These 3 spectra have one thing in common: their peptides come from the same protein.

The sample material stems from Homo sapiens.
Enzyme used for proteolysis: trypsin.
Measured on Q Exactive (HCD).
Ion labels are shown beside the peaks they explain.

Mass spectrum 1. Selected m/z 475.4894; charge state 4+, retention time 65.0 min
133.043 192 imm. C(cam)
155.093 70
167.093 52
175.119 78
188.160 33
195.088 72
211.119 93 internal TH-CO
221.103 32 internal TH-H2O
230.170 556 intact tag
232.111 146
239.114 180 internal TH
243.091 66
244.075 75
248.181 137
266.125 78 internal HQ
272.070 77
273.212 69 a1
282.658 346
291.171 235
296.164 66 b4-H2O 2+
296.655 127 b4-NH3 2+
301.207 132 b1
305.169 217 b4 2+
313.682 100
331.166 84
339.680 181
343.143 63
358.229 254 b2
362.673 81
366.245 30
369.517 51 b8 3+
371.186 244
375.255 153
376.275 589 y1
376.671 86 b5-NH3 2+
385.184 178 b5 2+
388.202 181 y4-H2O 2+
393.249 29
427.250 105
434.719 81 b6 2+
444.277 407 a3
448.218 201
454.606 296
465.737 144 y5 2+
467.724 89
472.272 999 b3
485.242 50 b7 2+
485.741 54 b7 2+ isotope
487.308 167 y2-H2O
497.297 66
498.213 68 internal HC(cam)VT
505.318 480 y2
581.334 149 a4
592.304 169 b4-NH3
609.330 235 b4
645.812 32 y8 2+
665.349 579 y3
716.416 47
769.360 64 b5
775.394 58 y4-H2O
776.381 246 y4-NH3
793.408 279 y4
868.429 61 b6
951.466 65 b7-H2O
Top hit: (tmt)-AGNHC(cam)VTHQC(cam)EK(tmt)
Confidence in the match: almost certain, 99%
Other possibilities: nothing close

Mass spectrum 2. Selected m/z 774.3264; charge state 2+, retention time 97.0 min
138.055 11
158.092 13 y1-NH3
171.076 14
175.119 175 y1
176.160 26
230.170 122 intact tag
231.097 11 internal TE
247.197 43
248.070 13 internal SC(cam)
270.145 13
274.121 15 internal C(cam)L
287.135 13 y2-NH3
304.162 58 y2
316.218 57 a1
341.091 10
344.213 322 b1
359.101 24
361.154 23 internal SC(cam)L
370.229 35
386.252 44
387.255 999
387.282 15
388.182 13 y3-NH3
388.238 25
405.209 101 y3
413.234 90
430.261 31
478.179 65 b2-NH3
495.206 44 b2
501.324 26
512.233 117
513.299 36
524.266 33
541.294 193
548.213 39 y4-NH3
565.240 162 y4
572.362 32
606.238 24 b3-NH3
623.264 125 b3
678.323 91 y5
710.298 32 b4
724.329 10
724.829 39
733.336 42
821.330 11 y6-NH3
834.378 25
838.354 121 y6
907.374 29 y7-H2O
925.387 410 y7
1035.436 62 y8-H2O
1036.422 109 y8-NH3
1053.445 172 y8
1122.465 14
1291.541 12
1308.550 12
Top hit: (tmt)-NC(triox)QSC(cam)LC(cam)TER
Confidence in the match: highly likely, 90%
Other possibilities: nothing close

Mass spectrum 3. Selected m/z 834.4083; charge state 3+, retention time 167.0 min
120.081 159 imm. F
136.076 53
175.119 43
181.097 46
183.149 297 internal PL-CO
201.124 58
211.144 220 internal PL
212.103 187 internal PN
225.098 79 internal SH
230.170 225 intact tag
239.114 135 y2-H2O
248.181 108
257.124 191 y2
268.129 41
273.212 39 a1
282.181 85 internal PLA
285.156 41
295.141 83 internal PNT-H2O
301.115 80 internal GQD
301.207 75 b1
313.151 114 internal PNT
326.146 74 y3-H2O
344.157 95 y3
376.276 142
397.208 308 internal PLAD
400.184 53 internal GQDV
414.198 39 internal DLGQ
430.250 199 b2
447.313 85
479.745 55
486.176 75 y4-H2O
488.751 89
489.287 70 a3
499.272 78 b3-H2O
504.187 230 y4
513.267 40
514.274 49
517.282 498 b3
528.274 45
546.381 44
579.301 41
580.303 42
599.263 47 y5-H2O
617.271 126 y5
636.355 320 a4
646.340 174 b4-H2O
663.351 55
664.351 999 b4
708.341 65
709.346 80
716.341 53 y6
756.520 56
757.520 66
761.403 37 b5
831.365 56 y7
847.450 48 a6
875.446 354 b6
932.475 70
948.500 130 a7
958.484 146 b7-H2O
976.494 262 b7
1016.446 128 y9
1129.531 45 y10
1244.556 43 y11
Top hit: (tmt)-AESFPNTPLADLGQDVIC(cam)SHT
Confidence in the match: almost certain, 99%
Other possibilities: nothing close

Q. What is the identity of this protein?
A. Mucin-5AC (MUC5AC, P98088).